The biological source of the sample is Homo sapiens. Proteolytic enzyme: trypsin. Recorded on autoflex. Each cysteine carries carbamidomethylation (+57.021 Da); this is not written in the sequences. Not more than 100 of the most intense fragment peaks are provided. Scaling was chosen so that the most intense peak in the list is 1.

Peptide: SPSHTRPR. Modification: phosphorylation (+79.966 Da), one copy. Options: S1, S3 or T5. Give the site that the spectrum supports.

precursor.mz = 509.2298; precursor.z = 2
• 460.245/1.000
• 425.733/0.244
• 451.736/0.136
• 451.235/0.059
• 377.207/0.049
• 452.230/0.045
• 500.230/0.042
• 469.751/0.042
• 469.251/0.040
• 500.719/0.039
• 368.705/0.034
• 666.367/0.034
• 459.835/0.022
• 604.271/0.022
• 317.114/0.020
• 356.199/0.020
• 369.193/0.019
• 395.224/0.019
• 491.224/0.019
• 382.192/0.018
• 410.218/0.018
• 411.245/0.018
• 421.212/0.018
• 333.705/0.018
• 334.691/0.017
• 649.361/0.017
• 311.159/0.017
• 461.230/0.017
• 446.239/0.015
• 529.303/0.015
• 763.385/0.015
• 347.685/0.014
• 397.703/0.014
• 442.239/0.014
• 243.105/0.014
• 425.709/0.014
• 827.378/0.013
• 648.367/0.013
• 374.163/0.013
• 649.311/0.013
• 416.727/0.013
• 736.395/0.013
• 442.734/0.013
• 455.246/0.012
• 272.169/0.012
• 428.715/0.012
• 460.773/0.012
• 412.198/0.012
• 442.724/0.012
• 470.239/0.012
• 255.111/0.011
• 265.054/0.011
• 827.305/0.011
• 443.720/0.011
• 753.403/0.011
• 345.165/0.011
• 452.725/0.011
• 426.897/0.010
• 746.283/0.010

The site turns out to be S1: S[Phospho]PSHTRPR. Fits S1, not S3: b2 at 265.054, y6++ at 377.207 and y7++ at 425.733. y6++ at 377.207, y7++ at 425.733 and y5 at 666.367 can be explained by S1 but not by T5.

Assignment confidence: very likely
Peak assignments: b2 at 265.05 | y2 at 272.17 | y6++ at 377.21 | y3-NH3 at 411.25 | y7-H2O++ at 416.73 | y7++ at 425.73 | precursor-H3PO4++ at 460.25 | precursor-H2O++ at 500.23 | precursor-NH3++ at 500.72 | y5-H2O at 648.37 | y5-NH3 at 649.36 | y5 at 666.37 | y6-NH3 at 736.40 | b6 at 746.28 | y6 at 753.40